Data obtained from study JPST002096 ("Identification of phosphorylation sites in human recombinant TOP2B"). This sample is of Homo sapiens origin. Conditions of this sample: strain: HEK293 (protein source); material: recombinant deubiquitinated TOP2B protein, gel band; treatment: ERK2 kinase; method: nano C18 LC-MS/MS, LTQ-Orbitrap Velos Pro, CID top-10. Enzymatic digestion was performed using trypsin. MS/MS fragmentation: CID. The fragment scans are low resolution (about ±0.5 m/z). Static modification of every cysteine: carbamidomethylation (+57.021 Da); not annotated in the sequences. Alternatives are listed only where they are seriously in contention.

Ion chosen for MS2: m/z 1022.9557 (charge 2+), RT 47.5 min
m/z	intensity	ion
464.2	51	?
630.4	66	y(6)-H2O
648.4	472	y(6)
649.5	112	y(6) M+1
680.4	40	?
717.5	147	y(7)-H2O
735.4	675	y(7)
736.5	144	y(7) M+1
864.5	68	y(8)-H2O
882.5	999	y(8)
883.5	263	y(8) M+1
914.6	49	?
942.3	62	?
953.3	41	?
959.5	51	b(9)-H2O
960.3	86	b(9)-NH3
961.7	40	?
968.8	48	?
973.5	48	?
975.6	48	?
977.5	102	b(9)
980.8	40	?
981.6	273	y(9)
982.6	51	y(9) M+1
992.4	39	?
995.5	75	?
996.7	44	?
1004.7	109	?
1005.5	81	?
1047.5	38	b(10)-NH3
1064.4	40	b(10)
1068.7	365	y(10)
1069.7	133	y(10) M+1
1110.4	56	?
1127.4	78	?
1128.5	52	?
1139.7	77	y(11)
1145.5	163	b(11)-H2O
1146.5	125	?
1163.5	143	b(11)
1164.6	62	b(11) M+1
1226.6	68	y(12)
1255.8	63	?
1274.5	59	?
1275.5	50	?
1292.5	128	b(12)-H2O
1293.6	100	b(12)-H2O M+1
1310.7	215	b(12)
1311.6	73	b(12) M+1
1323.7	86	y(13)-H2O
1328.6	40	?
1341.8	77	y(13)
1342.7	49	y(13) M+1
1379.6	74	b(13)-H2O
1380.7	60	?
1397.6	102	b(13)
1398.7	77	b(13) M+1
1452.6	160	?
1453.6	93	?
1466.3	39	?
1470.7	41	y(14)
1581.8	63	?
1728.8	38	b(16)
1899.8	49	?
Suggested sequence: FDSNE(-h2o)EDSASVFSPSFGLK (30%); or FD(-h2o)SNEEDSASVFSPSFGLK (20%); or FDSNEE(-h2o)DSASVFSPSFGLK (15%); or FDSNEED(-h2o)SASVFSPSFGLK (10%)
The fragments leave the site open.
Precursor neutral mass: 2043.897 Da